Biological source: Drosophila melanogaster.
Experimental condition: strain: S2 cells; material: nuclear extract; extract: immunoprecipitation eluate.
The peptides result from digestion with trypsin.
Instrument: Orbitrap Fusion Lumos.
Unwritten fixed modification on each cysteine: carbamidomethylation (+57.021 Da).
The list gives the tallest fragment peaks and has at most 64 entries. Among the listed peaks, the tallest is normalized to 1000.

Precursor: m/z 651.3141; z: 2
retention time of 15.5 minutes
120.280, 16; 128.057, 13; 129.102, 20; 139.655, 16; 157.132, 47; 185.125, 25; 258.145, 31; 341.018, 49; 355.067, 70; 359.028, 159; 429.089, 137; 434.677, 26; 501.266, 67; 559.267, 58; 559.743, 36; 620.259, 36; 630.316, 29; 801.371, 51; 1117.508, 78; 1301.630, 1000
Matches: {"ALDDEKEPEQK": "high"}
Chemical formula: C54H88N14O23
Monoisotopic mass: 1300.6147 Da
Intensity explained: 72%
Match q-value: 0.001
Observed mass: 1300.614 Da
Stretches of unproven order: A1-L2, D3-K6, P8-K11
Fragment assignments: {"129.10": "y(1)-H2O", "157.13": "a(2)", "185.13": "b(2)", "258.15": "y(2)-NH3", "501.27": "y(4)", "559.27": "y(9)++", "630.32": "y(5)", "801.37": "b(7)", "1117.51": "y(9)", "1301.63": "precursor"}